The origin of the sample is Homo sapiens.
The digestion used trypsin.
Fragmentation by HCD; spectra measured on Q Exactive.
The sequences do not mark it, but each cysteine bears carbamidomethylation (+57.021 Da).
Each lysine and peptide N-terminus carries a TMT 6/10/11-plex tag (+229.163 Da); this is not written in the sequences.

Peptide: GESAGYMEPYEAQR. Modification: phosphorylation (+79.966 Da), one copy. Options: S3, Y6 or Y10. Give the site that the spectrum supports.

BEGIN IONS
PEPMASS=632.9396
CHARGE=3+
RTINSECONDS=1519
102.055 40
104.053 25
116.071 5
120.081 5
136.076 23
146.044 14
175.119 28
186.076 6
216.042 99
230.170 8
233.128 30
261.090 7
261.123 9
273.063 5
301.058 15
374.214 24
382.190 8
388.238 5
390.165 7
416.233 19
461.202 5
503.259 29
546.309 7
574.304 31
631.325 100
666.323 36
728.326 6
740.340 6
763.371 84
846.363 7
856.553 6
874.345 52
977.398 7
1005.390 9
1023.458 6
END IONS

A fit to b4 at 574.304 and b5 at 631.325 is obtained with Y6 and not with S3. It is Y6, and not Y10, that fits y5 at 666.323, y6 at 763.371 and b6 at 874.345. Localized to Y6: GESAGY[Phospho]MEPYEAQR.

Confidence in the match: very strong
Fragment annotation:
  102.055 imm(E)
  104.053 imm(M)
  136.076 imm(Y)
  175.119 y1
  216.042 imm(Y(ph))
  230.170 intact tag
  233.128 int. PY-28
  261.090 int. ME
  261.123 int. PY
  273.063 int. GY[Phospho]-28
  301.058 int. GY[Phospho]
  374.214 y3
  382.190 y6^2+
  388.238 a2
  390.165 int. EPY
  416.233 b2
  461.202 int. PYEA
  503.259 b3
  546.309 a4
  574.304 b4
  631.325 b5
  666.323 y5
  763.371 y6
  846.363 a6
  874.345 b6
  977.398 a7
  1005.390 b7
  1023.458 y8